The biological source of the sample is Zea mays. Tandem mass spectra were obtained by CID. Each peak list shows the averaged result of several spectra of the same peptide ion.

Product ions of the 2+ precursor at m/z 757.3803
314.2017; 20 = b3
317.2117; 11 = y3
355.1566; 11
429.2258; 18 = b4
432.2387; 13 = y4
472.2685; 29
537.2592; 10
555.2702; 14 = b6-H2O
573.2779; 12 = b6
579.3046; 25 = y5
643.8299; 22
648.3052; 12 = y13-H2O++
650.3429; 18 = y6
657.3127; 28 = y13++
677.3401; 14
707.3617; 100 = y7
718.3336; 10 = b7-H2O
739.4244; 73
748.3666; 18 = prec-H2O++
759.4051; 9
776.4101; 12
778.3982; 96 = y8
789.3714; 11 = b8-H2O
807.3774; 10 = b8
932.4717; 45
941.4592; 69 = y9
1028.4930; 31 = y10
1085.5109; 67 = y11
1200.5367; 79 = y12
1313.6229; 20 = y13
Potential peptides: {"SLLDGSYAGAFDGLK": "confident"}
Mods: none | Molecular formula: C68H104N16O23 | Share of listed intensity explained: 75%